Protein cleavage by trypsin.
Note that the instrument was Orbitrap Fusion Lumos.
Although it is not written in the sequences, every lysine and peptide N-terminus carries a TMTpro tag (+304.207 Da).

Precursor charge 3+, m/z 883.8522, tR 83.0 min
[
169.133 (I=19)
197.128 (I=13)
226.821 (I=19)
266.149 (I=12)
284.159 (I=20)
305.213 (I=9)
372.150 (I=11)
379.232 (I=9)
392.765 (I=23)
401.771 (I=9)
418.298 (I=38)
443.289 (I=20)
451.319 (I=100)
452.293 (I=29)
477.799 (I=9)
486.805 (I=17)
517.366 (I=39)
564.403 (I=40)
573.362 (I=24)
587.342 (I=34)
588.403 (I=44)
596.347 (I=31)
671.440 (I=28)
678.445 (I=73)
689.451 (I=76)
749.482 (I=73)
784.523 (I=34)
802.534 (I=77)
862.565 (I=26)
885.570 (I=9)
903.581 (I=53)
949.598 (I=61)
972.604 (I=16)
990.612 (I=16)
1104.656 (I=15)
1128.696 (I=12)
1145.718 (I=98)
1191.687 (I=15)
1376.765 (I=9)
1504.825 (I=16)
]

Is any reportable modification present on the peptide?
Modifications to report: none.

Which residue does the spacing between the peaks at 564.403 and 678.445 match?
Here the gap is 114.042, a match for asparagine (N) with its residue mass of 114.043.

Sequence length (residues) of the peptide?
The peptide has 21 residues.

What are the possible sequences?
#1 IVATITSNSAGGQPVSLANLK (99%)

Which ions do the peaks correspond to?
* 169.133 = internal PV-CO
* 197.128 = internal PV
* 266.149 = internal PVS-H2O
* 284.159 = internal PVS
* 305.213 = whole tag
* 418.298 = b1+
* 451.319 = y1+
* 517.366 = b2+
* 564.403 = y2+
* 573.362 = y8++
* 588.403 = b3+
* 671.440 = b4-H2O+
* 678.445 = y3+
* 689.451 = b4+
* 749.482 = y4+
* 784.523 = b5-H2O+
* 802.534 = b5+
* 862.565 = y5+
* 885.570 = b6-H2O+
* 903.581 = b6+
* 949.598 = y6+
* 972.604 = b7-H2O+
* 990.612 = b7+
* 1104.656 = b8+
* 1128.696 = y8-NH3+
* 1145.718 = y8+
* 1191.687 = b9+
* 1376.765 = b12+
* 1504.825 = b13+

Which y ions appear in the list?
y1, y2, y3, y4, y5, y6 and y8.

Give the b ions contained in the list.
b1, b2, b3, b4, b5, b6, b7, b8, b9, b12 and b13.

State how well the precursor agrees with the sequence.
Theoretical m/z = 883.8525, thus error = -0.4 ppm.

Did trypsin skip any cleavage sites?
There are none.